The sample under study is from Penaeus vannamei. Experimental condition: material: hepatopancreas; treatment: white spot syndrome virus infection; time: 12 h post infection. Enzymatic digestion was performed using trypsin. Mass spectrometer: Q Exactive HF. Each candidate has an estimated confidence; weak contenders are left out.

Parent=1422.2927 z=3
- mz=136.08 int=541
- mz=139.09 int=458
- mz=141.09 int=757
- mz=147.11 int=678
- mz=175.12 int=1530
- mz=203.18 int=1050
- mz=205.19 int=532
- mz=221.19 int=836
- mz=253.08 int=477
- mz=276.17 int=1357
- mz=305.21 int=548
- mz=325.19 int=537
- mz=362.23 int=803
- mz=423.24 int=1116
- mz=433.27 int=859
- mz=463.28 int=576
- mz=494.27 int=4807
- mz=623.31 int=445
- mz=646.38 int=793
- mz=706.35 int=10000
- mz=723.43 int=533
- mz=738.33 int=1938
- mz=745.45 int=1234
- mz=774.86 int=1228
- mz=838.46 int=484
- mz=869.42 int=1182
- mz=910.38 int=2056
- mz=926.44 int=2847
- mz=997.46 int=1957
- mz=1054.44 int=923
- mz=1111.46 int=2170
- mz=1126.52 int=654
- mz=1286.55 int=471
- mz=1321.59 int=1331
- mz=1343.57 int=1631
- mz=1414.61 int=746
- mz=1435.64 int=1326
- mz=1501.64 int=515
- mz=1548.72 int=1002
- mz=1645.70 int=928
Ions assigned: 136.08 Imm-Y, 175.12 y1, 276.17 y2, 325.19 int. PLN, 362.23 b1, 423.24 y3, 463.28 b2, 494.27 y4, 623.31 b3, 706.35 y6, 738.33 b4, 869.42 y7, 910.38 b6, 926.44 y8, 997.46 y9, 1054.44 b8, 1111.46 b9, 1126.52 y10, 1286.55 y11, 1321.59 b11, 1343.57 y12, 1414.61 y13, 1435.64 b12, 1501.64 y14, 1548.72 b13, 1645.70 y16
Sequence: [iTRAQ8plex]-GTC[Carbamidomethyl]N[Deamidated]GDSGGPLNLNGMTYGITSFGSSAGC[Carbamidomethyl]EAGYPDAFTR, 99%
Formula: C172[13C]7H270N49[15N]O65S3
Calculated mass: 4263.8726 Da
Mass error: -3.8 ppm
Intensity explained: 81%
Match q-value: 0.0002
Protein's organism: Penaeus vannamei
Neutral mass: 4263.856 Da
Residues the ladder does not order: G5-D6, S7-G8, P10-L11, N14-F23, G24-S25, P34-D35